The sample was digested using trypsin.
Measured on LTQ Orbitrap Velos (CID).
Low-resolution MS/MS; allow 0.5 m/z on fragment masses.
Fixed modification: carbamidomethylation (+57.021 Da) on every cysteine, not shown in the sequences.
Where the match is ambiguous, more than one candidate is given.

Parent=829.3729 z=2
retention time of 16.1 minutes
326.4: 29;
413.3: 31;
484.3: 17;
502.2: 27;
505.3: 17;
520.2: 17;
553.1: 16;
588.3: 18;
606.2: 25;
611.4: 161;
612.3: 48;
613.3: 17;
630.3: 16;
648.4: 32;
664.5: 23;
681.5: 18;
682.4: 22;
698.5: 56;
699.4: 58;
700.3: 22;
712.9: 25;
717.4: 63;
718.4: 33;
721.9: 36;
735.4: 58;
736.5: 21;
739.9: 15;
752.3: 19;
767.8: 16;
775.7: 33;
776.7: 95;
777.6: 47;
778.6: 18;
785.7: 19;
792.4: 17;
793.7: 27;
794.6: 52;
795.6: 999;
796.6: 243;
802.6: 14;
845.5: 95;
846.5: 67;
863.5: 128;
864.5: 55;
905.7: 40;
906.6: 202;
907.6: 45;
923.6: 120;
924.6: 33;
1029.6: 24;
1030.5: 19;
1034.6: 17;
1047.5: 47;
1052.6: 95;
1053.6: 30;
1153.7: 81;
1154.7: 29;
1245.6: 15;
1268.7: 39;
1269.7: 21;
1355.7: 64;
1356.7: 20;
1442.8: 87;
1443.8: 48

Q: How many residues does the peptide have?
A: Its length is 17 residues.

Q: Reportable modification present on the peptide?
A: Affirmative: a heavy SILAC label on K17.

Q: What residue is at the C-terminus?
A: Lysine (K)

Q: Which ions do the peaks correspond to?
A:
326.4	y4+
413.3	y5+
505.3	b5+
588.3	b6-H2O+
606.2	b6+
611.4	y7+
612.3	y7+ M+1
698.5	y8+
717.4	b7-H2O+
721.9	y15++
735.4	b7+
736.5	b7+ M+1
795.6	y9+
796.6	y9+ M+1
845.5	b8-H2O+
863.5	b8+
864.5	b8+ M+1
905.7	y10-H2O+
906.6	y10-NH3+
907.6	y10-NH3+ M+1
923.6	y10+
924.6	y10+ M+1
1029.6	b10-H2O+
1034.6	y11-H2O+
1047.5	b10+
1052.6	y11+
1053.6	y11+ M+1
1153.7	y12+
1154.7	y12+ M+1
1245.6	b12+
1268.7	y13+
1269.7	y13+ M+1
1355.7	y14+
1356.7	y14+ M+1
1442.8	y15+
1443.8	y15+ M+1

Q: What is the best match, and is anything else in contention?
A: SQSSDTEQPSPTSGGGK(+8.01) - near certain

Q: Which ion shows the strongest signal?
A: Assignment for m/z 795.6: y9+, i.e. the last 9 residues (PSPTSGGGK), charge 1+.

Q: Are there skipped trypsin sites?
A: No, none.

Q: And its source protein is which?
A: Eukaryotic translation initiation factor 4B (Eif4b, Q8BGD9), residues 495 to 511.

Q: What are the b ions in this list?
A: b5, b6, b7, b8, b10 and b12.